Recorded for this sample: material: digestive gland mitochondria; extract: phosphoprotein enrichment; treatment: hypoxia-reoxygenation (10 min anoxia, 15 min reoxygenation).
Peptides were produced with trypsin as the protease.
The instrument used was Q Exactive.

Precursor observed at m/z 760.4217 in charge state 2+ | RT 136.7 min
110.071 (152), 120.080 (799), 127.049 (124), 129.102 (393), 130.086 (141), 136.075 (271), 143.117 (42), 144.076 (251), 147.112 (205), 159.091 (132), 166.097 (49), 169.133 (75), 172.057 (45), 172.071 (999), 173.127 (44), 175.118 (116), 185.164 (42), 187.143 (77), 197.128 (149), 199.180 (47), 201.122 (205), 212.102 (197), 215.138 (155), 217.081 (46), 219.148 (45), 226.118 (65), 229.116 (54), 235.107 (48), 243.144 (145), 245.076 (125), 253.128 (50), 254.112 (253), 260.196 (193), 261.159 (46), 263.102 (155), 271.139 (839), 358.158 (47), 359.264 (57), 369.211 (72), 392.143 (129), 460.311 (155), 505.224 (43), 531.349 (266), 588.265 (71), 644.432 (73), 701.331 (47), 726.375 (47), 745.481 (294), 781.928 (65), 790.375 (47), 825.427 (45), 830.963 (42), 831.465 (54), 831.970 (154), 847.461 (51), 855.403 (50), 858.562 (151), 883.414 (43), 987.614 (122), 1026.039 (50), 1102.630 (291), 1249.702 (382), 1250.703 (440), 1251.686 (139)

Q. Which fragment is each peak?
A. 172.07 (b2), 271.14 (b3), 120.08 (imm F), 1250.70 (y11 13C), 129.10 (y1-H2O), 1249.70 (y11), 745.48 (y7), 1102.63 (y10), 531.35 (y5), 254.11 (b3-NH3), 144.08 (a2), 201.12 (int. TV), 147.11 (y1), 260.20 (y2), 215.14 (int. IT), 460.31 (y4), 263.10 (int. FD), 858.56 (y8), 197.13 (int. IT-H2O), 243.14 (a3), 130.09 (y1-NH3), 392.14 (int. FDE), 245.08 (int. DE), 987.61 (y9), 187.14 (int. IT-CO), 644.43 (y6), 359.26 (y3), 253.13 (b3-H2O), 235.11 (int. FD-CO), 358.16 (int. DEI), 217.08 (int. DE-CO), 173.13 (int. TV-CO), 505.22 (int. FDEI)

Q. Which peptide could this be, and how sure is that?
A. {"NGVFDEITIATVLK": "99%"}